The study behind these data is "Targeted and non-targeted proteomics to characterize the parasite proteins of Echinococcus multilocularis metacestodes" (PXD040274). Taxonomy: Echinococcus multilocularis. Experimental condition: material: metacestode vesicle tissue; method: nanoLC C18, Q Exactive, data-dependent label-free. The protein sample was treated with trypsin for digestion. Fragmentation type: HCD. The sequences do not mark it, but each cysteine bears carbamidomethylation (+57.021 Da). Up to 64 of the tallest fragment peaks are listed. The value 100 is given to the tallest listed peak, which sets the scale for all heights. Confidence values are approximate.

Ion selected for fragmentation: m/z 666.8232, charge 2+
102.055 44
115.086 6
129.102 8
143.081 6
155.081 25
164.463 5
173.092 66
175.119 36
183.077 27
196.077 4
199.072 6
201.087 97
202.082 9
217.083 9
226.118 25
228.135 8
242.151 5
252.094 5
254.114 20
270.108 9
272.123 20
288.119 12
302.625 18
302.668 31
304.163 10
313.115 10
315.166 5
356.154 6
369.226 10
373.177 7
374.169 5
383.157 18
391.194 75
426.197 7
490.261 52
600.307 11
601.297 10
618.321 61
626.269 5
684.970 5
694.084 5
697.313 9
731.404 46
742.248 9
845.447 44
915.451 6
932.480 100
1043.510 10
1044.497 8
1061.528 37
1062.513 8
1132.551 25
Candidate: EAAESNLQVSER - 0.99
Modified residues: none
Molecular formula: C53H89N17O23
Error: +0.1 ppm
Species: Echinococcus multilocularis
Observed mass: 1331.632 Da
Assigned peaks: 175.119 = y1, 304.163 = y2, 391.194 = y3, 490.261 = y4, 618.321 = y5, 731.404 = y6, 845.447 = y7, 932.480 = y8, 1061.528 = y9, 1132.551 = y10, 201.087 = b2, 272.123 = b3, 374.169 = y3-NH3, 600.307 = y5-H2O, 601.297 = y5-NH3, 915.451 = y8-NH3, 1043.510 = y9-H2O, 1044.497 = y9-NH3, 183.077 = b2-H2O, 254.114 = b3-H2O, 383.157 = b4-H2O, 697.313 = b7-H2O, 102.055 = a1, 173.092 = a2, 115.086 = int AA-CO, 143.081 = int AA, 199.072 = int ES-H2O, 202.082 = int SN, 217.083 = int ES, 228.135 = int NL, 242.151 = int LQ, 270.108 = int AES-H2O, 288.119 = int AES, 315.166 = int SNL